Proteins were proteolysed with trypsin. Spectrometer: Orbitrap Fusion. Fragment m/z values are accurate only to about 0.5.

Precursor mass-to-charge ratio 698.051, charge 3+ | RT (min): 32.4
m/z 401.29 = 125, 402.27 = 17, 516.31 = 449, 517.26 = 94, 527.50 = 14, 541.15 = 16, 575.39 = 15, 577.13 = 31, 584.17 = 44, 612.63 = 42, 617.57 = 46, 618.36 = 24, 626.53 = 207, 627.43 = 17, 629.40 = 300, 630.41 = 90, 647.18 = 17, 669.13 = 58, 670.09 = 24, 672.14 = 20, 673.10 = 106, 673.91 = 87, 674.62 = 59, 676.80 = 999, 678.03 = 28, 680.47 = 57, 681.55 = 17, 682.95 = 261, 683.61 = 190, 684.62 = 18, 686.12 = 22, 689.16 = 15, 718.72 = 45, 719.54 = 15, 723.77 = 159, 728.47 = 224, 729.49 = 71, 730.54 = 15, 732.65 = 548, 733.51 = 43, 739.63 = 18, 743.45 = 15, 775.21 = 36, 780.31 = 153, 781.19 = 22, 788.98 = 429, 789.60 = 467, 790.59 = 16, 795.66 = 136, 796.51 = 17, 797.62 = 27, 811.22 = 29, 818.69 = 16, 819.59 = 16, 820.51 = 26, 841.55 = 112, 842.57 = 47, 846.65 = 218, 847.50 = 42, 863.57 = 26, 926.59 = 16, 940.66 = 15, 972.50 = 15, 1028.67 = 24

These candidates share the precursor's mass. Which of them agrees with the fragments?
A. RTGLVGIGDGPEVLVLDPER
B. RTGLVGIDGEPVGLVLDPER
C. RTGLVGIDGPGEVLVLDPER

Select A (RTGLVGIGDGPEVLVLDPER). Totals of matched b and y ions: 17 for A, 13 for B and 15 for C.

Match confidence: 0.99
Interpreted peaks:
401.29 → y3
402.27 → y3 13C
516.31 → y4
517.26 → y4 13C
612.63 → y11^2
626.53 → b13^2
629.40 → y5
630.41 → y5 13C
680.47 → b7-NH3
681.55 → b7-NH3 13C
682.95 → b14^2
728.47 → y6
729.49 → y6 13C
732.65 → b15^2
788.98 → b16^2
841.55 → y7
842.57 → y7 13C
846.65 → b17^2
926.59 → b10